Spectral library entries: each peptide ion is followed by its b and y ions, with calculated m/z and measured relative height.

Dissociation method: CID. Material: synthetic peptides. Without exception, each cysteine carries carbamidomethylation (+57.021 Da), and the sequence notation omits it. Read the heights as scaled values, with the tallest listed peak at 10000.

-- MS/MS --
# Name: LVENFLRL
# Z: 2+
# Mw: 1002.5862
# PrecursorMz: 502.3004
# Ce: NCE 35
213.160 [2700] [b2+]
288.203 [1899] [y2+]
342.202 [600] [b3+]
396.224 [700] [y6++]
401.287 [1899] [y3+]
436.753 [6001] [b7++]
445.758 [500] [y7++]
456.245 [400] [b4+]
548.355 [1000] [y4+]
603.314 [800] [b5+]
662.398 [2300] [y5+]
716.398 [600] [b6+]
791.441 [10000] [y6+]
872.499 [600] [b7+]
890.509 [400] [y7+]

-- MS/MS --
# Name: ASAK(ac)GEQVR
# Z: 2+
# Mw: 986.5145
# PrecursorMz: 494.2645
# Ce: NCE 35
159.076 [200] [b2+]
175.119 [1000] [y1+]
229.124 [100] [b5++]
230.114 [300] [b3+]
274.187 [1000] [y2+]
379.711 [2200] [y6++]
400.219 [3101] [b4+]
402.246 [2000] [y3+]
407.209 [400] [b8++]
415.230 [6401] [y7++]
457.241 [700] [b5+]
458.746 [1899] [y8++]
531.289 [1200] [y4+]
586.283 [1400] [b6+]
588.310 [10000] [y5+]
714.342 [700] [b7+]
758.416 [2100] [y6+]
813.410 [900] [b8+]
829.453 [900] [y7+]

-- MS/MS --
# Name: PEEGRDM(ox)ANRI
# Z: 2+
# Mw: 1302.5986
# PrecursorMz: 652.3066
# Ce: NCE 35
474.738 [400] [y8++]
539.259 [700] [y9++]
586.759 [200] [b10++]
620.318 [10000] [y5+]
684.295 [600] [b6+]

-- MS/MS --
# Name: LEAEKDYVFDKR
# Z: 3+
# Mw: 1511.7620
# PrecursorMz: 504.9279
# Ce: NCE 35
152.111 [300] [y2++]
175.119 [400] [y1+]
243.134 [2000] [b2+]
283.158 [800] [y4++]
303.214 [3701] [y2+]
314.171 [200] [b3+]
332.692 [300] [y5++]
414.224 [2800] [y6++]
418.241 [700] [y3+]
425.203 [300] [b7++]
443.214 [300] [b4+]
471.738 [400] [y7++]
474.737 [200] [b8++]
535.785 [1200] [y8++]
548.271 [100] [b9++]
565.309 [2700] [y4+]
571.309 [100] [b5+]
600.306 [1000] [y9++]
605.785 [700] [b10++]
635.825 [10000] [y10++]
664.378 [400] [y5+]
669.832 [100] [b11++]
686.336 [1400] [b6+]
700.346 [2300] [y11++]
827.441 [300] [y6+]
849.399 [700] [b7+]
942.468 [300] [y7+]
948.467 [500] [b8+]
1210.563 [100] [b10+]

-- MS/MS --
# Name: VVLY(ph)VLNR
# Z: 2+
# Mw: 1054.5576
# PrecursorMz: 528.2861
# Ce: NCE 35
175.119 [200] [y1+]
199.144 [2600] [b2+]
289.162 [2200] [y2+]
312.228 [700] [b3+]
402.246 [600] [y3+]
429.218 [9600] [y6++]
478.752 [1200] [y7++]
501.314 [1000] [y4+]
555.258 [700] [b4+]
654.326 [600] [b5+]
744.344 [2700] [y5+]
767.410 [1899] [b6+]
857.428 [10000] [y6+]
881.453 [500] [b7+]
956.497 [100] [y7+]

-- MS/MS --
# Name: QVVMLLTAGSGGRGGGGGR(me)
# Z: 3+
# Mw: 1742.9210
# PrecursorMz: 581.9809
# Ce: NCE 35
228.134 [400] [b2+]
315.675 [300] [y7++]
327.203 [300] [b3+]
344.186 [500] [y8++]
360.199 [100] [y4+]
372.697 [1500] [y9++]
416.213 [2100] [y10++]
444.723 [4700] [y11++]
458.243 [400] [b4+]
474.242 [900] [y6+]
480.242 [4299] [y12++]
530.766 [8599] [y13++]
571.327 [900] [b5+]
587.308 [2300] [y14++]
630.343 [100] [y7+]
635.850 [400] [b13++]
643.850 [3701] [y15++]
664.361 [100] [b14++]
684.411 [600] [b6+]
687.365 [400] [y8+]
692.872 [700] [b15++]
709.370 [4199] [y16++]
721.383 [300] [b16++]
744.386 [500] [y9+]
749.893 [900] [b17++]
758.904 [10000] [y17++]
778.404 [400] [b18++]
785.459 [300] [b7+]
808.438 [200] [y18++]
856.496 [200] [b8+]

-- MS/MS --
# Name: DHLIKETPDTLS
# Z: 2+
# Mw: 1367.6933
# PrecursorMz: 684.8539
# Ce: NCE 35
219.134 [141] [y2+]
253.093 [2817] [b2+]
320.182 [282] [y3+]
366.177 [4507] [b3+]
467.753 [282] [b8++]
479.261 [2957] [b4+]
502.269 [282] [y9++]
525.267 [845] [b9++]
532.261 [4226] [y5+]
558.811 [845] [y10++]
575.791 [4648] [b10++]
607.356 [423] [b5+]
627.340 [1831] [y11++]
632.333 [10000] [b11++]
633.309 [8730] [y6+]
736.399 [845] [b6+]
762.352 [282] [y7+]
837.446 [4788] [b7+]
890.447 [3381] [y8+]
934.499 [141] [b8+]
1003.531 [3521] [y9+]
1049.526 [1127] [b9+]
1116.615 [3240] [y10+]
1150.574 [1127] [b10+]

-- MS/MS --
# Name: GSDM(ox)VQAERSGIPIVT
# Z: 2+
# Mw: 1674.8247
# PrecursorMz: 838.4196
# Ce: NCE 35
429.271 [3799] [y4+]
624.288 [400] [b12++]
672.814 [800] [b13++]
686.408 [200] [y7+]
705.287 [100] [b7+]
729.356 [2800] [b14++]
778.891 [7202] [b15++]
971.552 [200] [y9+]
990.431 [400] [b9+]
1042.589 [200] [y10+]
1077.463 [200] [b10+]
1134.484 [200] [b11+]
1170.648 [200] [y11+]
1247.568 [10000] [b12+]
1457.705 [100] [b14+]

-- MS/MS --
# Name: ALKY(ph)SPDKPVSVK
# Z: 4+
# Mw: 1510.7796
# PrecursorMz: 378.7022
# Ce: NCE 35
147.113 [400] [y1+]
157.115 [1200] [b3++]
185.128 [700] [b2+]
246.181 [400] [y2+]
265.171 [400] [y5++]
278.630 [300] [b4++]
290.508 [1600] [y8+++]
313.223 [1600] [b3+]
319.519 [200] [y9+++]
322.146 [2900] [b5++]
328.491 [200] [b8+++]
329.218 [500] [y6++]
333.213 [1500] [y3+]
360.842 [1300] [b9+++]
370.673 [300] [b6++]
386.732 [300] [y7++]
393.865 [200] [b10+++]
400.528 [200] [y10+++]
422.876 [200] [b11+++]
428.186 [200] [b7++]
432.282 [200] [y4+]
435.258 [10000] [y8++]
443.227 [6201] [y11+++]
478.774 [500] [y9++]
480.921 [4399] [y12+++]
492.234 [300] [b8++]
529.334 [700] [y5+]
540.760 [300] [b9++]
556.253 [200] [b4+]
590.294 [300] [b10++]
600.289 [300] [y10++]
633.810 [200] [b11++]
643.285 [500] [b5+]
657.429 [200] [y6+]

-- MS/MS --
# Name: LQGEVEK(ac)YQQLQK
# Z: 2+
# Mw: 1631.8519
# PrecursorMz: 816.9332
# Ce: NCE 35
242.150 [1300] [b2+]
299.171 [4900] [b3+]
388.255 [100] [y3+]
413.719 [1300] [b7++]
428.214 [1899] [b4+]
495.251 [200] [b8++]
516.314 [200] [y4+]
527.282 [2100] [b5+]
553.796 [100] [y8++]
559.280 [1100] [b9++]
603.330 [1100] [y9++]
623.309 [300] [b10++]
644.373 [900] [y5+]
656.325 [4199] [b6+]
667.851 [2700] [y10++]
679.851 [200] [b11++]
696.362 [2800] [y11++]
743.880 [800] [b12++]
760.391 [1100] [y12++]
807.436 [10000] [y6+]
826.430 [100] [b7+]
977.541 [6299] [y7+]
989.494 [200] [b8+]
1106.584 [8198] [y8+]
1117.552 [100] [b9+]
1205.652 [5298] [y9+]
1245.611 [100] [b10+]
1334.695 [700] [y10+]
1358.695 [200] [b11+]
1391.717 [6899] [y11+]
1486.754 [500] [b12+]

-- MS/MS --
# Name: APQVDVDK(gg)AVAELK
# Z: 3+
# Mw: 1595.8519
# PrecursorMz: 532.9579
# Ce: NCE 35
169.097 [555] [b2+]
260.197 [5185] [y2+]
280.176 [370] [y5++]
297.156 [741] [b3+]
315.695 [370] [y6++]
389.239 [1482] [y3+]
396.224 [2593] [b4+]
436.764 [6668] [y7++]
460.277 [8888] [y4+]
484.246 [1667] [b8++]
494.277 [6668] [y8++]
511.251 [7220] [b5+]
519.764 [1296] [b9++]
543.811 [5741] [y9++]
559.345 [10000] [y5+]
569.299 [1667] [b10++]
601.325 [2593] [y10++]
604.817 [926] [b11++]
610.320 [4629] [b6+]
630.382 [8703] [y6+]
650.859 [3334] [y11++]
669.338 [1667] [b12++]
714.888 [3149] [y12++]
725.346 [4073] [b7+]
763.415 [1482] [y13++]
872.520 [370] [y7+]
967.484 [185] [b8+]
987.547 [185] [y8+]
1038.521 [370] [b9+]

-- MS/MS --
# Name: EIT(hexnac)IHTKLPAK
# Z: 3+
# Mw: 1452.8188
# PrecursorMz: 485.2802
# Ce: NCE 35
147.113 [200] [y1+]
214.647 [1300] [y4++]
243.134 [500] [b2+]
315.203 [300] [y3+]
397.748 [500] [y7++]
399.206 [100] [b5++]
428.287 [200] [y4+]
454.290 [100] [y8++]
556.382 [900] [y5+]
606.353 [10000] [y9++]
654.364 [1000] [b10++]
657.429 [300] [y6+]
662.895 [200] [y10++]
794.488 [200] [y7+]

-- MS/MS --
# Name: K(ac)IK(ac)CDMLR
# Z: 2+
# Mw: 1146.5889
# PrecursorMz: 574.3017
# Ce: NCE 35
175.119 [300] [y1+]
267.639 [100] [y4++]
284.197 [1400] [b2+]
288.203 [600] [y2+]
365.184 [100] [b5++]
419.243 [10000] [y3+]
432.707 [800] [y6++]
454.302 [2400] [b3+]
487.246 [100] [b7++]
489.249 [300] [y7++]
534.270 [1300] [y4+]
614.333 [300] [b4+]
694.301 [4299] [y5+]
729.360 [800] [b5+]
860.400 [500] [b6+]
864.407 [9399] [y6+]
973.485 [500] [b7+]
977.491 [500] [y7+]